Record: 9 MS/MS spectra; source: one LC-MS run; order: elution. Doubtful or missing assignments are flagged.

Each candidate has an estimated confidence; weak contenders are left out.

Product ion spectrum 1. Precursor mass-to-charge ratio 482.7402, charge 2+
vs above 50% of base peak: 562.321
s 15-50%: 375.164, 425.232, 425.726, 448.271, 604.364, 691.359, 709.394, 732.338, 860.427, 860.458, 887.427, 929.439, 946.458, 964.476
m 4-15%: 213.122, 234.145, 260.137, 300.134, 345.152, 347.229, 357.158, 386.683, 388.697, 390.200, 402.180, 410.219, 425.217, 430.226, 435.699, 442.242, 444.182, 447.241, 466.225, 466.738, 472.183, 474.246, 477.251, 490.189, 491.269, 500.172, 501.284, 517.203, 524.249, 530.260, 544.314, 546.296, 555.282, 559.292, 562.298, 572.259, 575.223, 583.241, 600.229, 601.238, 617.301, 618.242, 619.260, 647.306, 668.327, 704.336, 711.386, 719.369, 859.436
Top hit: DGT(-h2o)FNTLSK
P(correct): 60%
Competing matches: D(-h2o)GTFNTLSK, 30%
Measured neutral mass: 963.466 Da
Interpreted peaks (top candidate):
y(2)+: 234.145
y(3)+: 347.229
internal-GT(-h2o)FN: 402.180
y(8)++: 425.232
y(4)+: 448.271
b(5)-NH3+: 500.172
b(5)+: 517.203
y(5)-H2O+: 544.314
y(5)+: 562.321
b(6)+: 618.242
y(6)+: 709.394
parent+: 964.476

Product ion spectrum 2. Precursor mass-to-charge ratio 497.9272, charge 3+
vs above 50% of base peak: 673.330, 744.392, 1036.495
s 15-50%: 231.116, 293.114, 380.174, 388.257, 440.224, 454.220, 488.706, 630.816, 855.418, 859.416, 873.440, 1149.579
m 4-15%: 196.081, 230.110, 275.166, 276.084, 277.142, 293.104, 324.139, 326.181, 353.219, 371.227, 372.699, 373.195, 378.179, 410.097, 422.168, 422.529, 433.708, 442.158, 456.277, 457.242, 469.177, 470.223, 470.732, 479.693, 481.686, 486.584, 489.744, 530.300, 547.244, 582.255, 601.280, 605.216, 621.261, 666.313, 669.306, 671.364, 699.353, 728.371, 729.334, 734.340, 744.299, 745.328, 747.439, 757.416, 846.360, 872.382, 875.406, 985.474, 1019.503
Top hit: ITQIYEGT(-h2o)SEIQK
P(correct): 35%
Competing matches: ITQIYEGTS(-h2o)EIQK, 30%; ITQIYEGTSE(-h2o)IQK, 20%
Measured neutral mass: 1490.760 Da
Interpreted peaks (top candidate):
y(3)-NH3+: 371.227
y(7)++: 372.699
y(3)+: 388.257
b(4)+: 456.277
y(11)-NH3++: 630.816
y(7)+: 744.392
y(8)-H2O+: 855.418
y(8)+: 873.440
y(9)+: 1036.495
y(10)+: 1149.579

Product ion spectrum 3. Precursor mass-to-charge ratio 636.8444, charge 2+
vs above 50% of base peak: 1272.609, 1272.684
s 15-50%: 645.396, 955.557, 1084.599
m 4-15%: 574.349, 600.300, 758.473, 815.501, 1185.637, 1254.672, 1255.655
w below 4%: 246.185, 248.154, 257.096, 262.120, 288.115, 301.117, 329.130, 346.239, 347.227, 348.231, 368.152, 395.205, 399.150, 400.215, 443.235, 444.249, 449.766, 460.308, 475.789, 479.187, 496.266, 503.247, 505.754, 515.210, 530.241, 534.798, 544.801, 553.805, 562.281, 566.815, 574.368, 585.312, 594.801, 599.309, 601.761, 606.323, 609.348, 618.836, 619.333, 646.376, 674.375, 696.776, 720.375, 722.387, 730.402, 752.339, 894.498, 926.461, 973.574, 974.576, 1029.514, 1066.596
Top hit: STEGT(-h2o)GIANLTVK
P(correct): 85%
Competing matches: something unlisted, 15%
Mods: dehydration on T5
Backbone bonds with an ion: 11 of 12
Measured neutral mass: 1271.674 Da
Order not fixed by the main ion series: V12-K13
Interpreted peaks:
y(2)+: 246.185
y(3)+: 347.227
y(9)++: 449.766
y(4)+: 460.308
b(6)+: 515.210
y(5)+: 574.349
y(6)+: 645.396
y(7)+: 758.473
y(8)+: 815.501
b(10)+: 926.461
y(10)+: 955.557
y(11)-H2O+: 1066.596
y(11)+: 1084.599
y(12)+: 1185.637
parent+: 1272.684

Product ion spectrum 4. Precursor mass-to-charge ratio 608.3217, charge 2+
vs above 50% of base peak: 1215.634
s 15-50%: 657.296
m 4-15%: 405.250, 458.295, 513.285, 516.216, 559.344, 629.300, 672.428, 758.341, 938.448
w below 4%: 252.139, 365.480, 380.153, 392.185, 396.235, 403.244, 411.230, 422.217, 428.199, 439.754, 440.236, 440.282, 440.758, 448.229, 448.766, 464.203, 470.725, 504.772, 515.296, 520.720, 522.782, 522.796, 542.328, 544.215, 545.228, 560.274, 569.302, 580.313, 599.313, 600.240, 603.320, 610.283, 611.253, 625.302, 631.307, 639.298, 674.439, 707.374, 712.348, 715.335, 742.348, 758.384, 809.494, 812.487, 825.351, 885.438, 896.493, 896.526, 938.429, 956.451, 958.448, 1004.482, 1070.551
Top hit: GDFSHLTPTIK
P(correct): 99%
Competing matches: -
Mods: none
Backbone bonds with an ion: 7 of 10
Measured neutral mass: 1214.629 Da
Cleavage: one end was not made by the enzyme
Order not fixed by the main ion series: G1-F3, I10-K11
Interpreted peaks:
y(7)-H2O++: 396.235
y(7)++: 405.250
b(8)++: 428.199
y(8)-H2O++: 439.754
y(4)-H2O+: 440.282
y(8)++: 448.766
y(4)+: 458.295
y(9)-H2O++: 513.285
y(5)-NH3+: 542.328
b(5)+: 544.215
y(5)+: 559.344
parent-H2O++: 599.313
a(6)+: 629.300
b(6)-H2O+: 639.298
b(6)+: 657.296
y(6)+: 672.428
b(7)+: 758.341
y(7)+: 809.494
y(8)+: 896.526
b(9)-H2O+: 938.429
b(9)+: 956.451
parent+: 1215.634

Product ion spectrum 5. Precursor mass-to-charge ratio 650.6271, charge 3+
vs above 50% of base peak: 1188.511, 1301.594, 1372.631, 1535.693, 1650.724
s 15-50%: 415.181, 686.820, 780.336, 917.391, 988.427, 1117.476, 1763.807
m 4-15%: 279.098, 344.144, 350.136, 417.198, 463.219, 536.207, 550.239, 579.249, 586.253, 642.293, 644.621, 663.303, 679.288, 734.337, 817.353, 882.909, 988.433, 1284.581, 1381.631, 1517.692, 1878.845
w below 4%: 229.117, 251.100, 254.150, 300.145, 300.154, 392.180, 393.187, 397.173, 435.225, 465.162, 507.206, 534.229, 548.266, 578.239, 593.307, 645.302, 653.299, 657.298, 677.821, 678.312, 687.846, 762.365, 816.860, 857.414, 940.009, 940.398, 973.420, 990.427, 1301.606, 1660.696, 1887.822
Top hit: no reliable match
Measured neutral mass: 1948.859 Da

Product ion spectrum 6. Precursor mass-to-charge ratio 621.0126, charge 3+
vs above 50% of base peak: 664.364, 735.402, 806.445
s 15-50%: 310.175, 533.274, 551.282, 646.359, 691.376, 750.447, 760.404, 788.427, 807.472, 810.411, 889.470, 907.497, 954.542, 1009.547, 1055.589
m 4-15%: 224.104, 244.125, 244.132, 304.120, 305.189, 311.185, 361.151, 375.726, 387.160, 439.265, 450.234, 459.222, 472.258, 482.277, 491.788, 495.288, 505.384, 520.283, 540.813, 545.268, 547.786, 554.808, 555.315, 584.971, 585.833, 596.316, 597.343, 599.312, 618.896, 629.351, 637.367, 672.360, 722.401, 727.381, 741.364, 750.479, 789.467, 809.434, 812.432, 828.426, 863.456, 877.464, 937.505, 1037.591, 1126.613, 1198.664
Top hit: VKPNPTIGFTAALGT(-h2o)TYK
P(correct): 45%
Competing matches: VKPNPTIGFTAALGTT(-h2o)YK, 45%
Measured neutral mass: 1860.016 Da
Interpreted peaks (top candidate):
y(2)+: 310.175
b(7)++: 375.726
b(4)+: 439.265
y(5)-H2O+: 533.274
y(11)-NH3++: 547.786
y(5)+: 551.282
b(11)-H2O++: 554.808
b(6)+: 637.367
y(6)-H2O+: 646.359
y(6)+: 664.364
y(7)+: 735.402
b(7)+: 750.447
y(15)-NH3++: 760.404
y(8)-H2O+: 788.427
b(8)-H2O+: 789.467
y(8)+: 806.445
b(8)+: 807.472
y(9)-H2O+: 889.470
y(9)+: 907.497
b(9)-NH3+: 937.505
b(9)+: 954.542
b(10)-H2O+: 1037.591
b(10)+: 1055.589
b(11)+: 1126.613

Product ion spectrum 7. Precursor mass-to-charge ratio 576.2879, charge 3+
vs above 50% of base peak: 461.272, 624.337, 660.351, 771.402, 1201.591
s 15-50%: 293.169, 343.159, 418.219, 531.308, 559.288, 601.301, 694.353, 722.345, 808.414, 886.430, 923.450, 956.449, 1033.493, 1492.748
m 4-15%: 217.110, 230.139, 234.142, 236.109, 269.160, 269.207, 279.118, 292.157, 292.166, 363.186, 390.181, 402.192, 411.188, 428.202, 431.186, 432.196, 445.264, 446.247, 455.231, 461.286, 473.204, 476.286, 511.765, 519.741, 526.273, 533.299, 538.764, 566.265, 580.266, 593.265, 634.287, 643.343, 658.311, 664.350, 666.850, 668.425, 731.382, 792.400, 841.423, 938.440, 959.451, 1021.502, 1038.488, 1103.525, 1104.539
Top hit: AYYKPAFDFYGGLSK
P(correct): 99%
Competing matches: -
Mods: none
Backbone bonds with an ion: 9 of 14
Measured neutral mass: 1725.842 Da
Cleavage: one end was not made by the enzyme
Order not fixed by the main ion series: A1-Y2, Y3-K4, G11-L13, S14-K15
Interpreted peaks:
y(2)+: 234.142
internal-YK: 292.166
internal-YYK: 455.231
y(5)+: 461.272
b(4)+: 526.273
y(11)++: 601.301
y(6)+: 624.337
b(6)+: 694.353
y(7)+: 771.402
b(7)+: 841.423
y(8)+: 886.430
b(8)-H2O+: 938.440
b(8)+: 956.449
y(9)+: 1033.493
b(9)+: 1103.525
y(10)+: 1104.539
y(11)+: 1201.591
y(13)+: 1492.748

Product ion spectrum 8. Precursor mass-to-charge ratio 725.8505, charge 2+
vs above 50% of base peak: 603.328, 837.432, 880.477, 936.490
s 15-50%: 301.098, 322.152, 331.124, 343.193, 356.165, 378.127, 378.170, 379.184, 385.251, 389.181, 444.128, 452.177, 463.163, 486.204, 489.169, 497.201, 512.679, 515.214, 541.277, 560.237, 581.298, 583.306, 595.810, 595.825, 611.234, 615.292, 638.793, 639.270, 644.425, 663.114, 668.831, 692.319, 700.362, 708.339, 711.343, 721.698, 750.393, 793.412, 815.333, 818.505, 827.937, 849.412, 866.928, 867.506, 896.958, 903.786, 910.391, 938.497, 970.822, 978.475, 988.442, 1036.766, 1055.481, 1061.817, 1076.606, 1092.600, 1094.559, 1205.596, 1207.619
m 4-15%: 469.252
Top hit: NEN(deam)GVVSFSMPIR
P(correct): 95%
Competing matches: -
Mods: deamidation on N3
Backbone bonds with an ion: 8 of 12
Measured neutral mass: 1449.686 Da
Order not fixed by the main ion series: G4-V5, S9-M10, P11-R13
Interpreted peaks:
a(3)+: 331.124
y(3)+: 385.251
b(5)-H2O+: 497.201
b(5)+: 515.214
y(5)+: 603.328
y(12)++: 668.831
y(6)+: 750.393
y(7)+: 837.432
y(8)+: 936.490
y(10)+: 1092.600
y(11)+: 1207.619

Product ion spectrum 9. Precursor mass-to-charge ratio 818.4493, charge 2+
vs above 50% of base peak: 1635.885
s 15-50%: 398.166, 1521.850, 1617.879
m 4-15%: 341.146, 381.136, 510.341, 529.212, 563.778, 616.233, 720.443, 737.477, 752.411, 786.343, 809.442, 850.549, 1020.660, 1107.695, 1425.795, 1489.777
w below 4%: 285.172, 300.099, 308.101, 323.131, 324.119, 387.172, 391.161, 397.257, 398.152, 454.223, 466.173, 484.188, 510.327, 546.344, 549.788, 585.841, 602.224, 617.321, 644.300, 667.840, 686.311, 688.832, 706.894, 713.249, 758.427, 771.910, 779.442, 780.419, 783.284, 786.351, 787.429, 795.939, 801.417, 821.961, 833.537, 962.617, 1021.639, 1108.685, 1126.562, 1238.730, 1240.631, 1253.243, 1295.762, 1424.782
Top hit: NPEGMSGIINIILHK
P(correct): 99%
Competing matches: -
Mods: none
Backbone bonds with an ion: 11 of 14
Measured neutral mass: 1634.884 Da
Cleavage: one end was not made by the enzyme
Order not fixed by the main ion series: G7-I8, N10-I11, L13-H14
Interpreted peaks:
b(3)-H2O+: 323.131
b(3)-NH3+: 324.119
b(3)+: 341.146
b(4)-NH3+: 381.136
y(3)+: 397.257
b(4)+: 398.166
y(4)+: 510.341
b(5)+: 529.212
b(6)+: 616.233
y(6)-NH3+: 720.443
y(6)+: 737.477
y(14)-H2O++: 752.411
b(8)+: 786.343
parent-H2O++: 809.442
y(7)-NH3+: 833.537
y(7)+: 850.549
y(9)+: 1020.660
y(10)+: 1107.695
b(11)+: 1126.562
y(11)+: 1238.730
y(12)+: 1295.762
y(13)+: 1424.782
b(14)+: 1489.777
y(14)+: 1521.850
parent+: 1635.885

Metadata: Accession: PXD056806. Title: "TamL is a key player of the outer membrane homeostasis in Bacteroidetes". organism=Flavobacterium johnsoniae. The study asks what the TamA-like lipoprotein TamL does in the Bacteroidota Flavobacterium johnsoniae, using an IPTG-controlled TamL depletion strain. Cells were grown with IPTG (TamL expressed) or without it (TamL depleted), and outer membrane fractions and outer membrane vesicles were compared by label-free proteomics, with lipidomics and pull-downs as further analyses. Experimental condition: medium: CYE medium. Proteins were digested with trypsin. Mass spectrometer used: timsTOF Pro.